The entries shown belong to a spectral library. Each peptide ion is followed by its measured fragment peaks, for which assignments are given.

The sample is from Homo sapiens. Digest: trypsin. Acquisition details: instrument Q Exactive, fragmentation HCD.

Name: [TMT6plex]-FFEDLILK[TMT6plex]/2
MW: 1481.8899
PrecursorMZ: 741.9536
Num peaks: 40
120.08 16 imm. F
143.12 5
173.15 6
175.16 5
186.15 5
188.16 5
230.17 100 cleaved tag
248.18 10
315.26 6
343.25 12
349.24 19 a1
367.14 6
376.28 47 y1
377.24 29 b1
392.14 7 internal FED
456.34 5
471.31 4
480.22 4
489.36 41 y2
496.31 5 a2
520.60 6
524.31 9 b2
584.40 6
602.44 17 y3
625.35 4 a3
653.35 13 b3
715.53 19 y4
768.38 58 b4
774.42 4
780.40 6
830.56 8 y5
881.46 30 b5
959.60 6 y6
994.54 16 b6
1106.67 9 y7
1107.66 9
1324.77 5
1325.76 9
1326.77 15
1329.76 7
Probability: 99%

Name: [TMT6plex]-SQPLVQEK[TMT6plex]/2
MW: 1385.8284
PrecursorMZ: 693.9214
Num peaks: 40
173.15 9
176.16 8
186.15 7
188.16 7
211.14 8 internal PL
230.17 100 cleaved tag
248.18 10
289.21 13 a1
299.19 6
317.20 47 b1
334.23 9
376.28 43 y1
417.27 30 a2
427.25 14 b2-H2O
445.26 69 b2
505.32 21 y2
542.31 9 b3
615.37 7 y3-H2O
616.35 10 y3-NH3
627.40 10 a4
633.38 42 y3
655.40 40 b4
661.87 16
684.91 9 prec-H2O++
685.41 14 prec-NH3++
726.47 10 a5
732.45 30 y4
754.47 25 b5
788.46 9
845.53 8 y5
882.53 14 b6
942.58 69 y6
1011.57 7 b7
1029.58 7
1157.68 11
1214.70 6
1228.71 14
1229.71 19
1231.72 17
1232.72 30
Probability: 99%

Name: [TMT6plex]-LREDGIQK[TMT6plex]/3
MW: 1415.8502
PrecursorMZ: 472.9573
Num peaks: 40
157.10 10
175.12 30
183.15 14
186.11 43
214.11 16
230.17 82 cleaved tag
248.18 19
250.18 15 b2++
259.19 10
300.71 18
314.70 10 b3++
323.71 11
336.22 33
343.25 18 b1
372.22 100 b4++
376.28 57 y1
400.73 22 b5++
422.70 24
443.27 15
479.24 26
482.33 16 b2-NH3
487.31 35 y2-NH3
504.33 63 y2
521.30 10 b7++
527.77 25
530.30 32
571.28 29
586.30 10
611.37 16 b3-NH3
621.86 11
622.86 14
629.87 24
630.37 42
631.87 32
674.44 42 y4
726.40 15 b4-NH3
743.42 12 b4
783.42 48 b5-NH3
800.45 11 b5
1102.60 13
Probability: 99%

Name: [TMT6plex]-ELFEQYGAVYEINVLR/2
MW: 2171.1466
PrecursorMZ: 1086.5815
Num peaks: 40
120.08 7 imm. F
136.08 16 imm. Y
138.06 26
158.09 7 y1-NH3
175.12 33 y1
228.13 6 internal IN
230.17 72 cleaved tag
248.18 14
271.18 6 y2-NH3
293.11 17 internal YE
331.22 43 a1
359.21 100 b1
376.28 22
444.30 15 a2
472.30 45 b2
501.32 13 y4
548.78 23
591.37 16 a3
614.40 25 y5
619.36 35 b3
633.83 6
748.41 37 b4
765.44 7
876.47 38 b5
906.50 11 y7
1039.53 20 b6
1096.55 15 b7
1133.63 28 y10
1139.59 12 a8
1167.59 41 b8
1266.66 27 b9
1296.69 29 y11
1407.72 12 y12-NH3
1424.75 25 y12
1425.77 10
1553.79 11 y13
1700.88 21 y14
1813.94 22 y15
2014.03 6
2015.03 31
Probability: 99%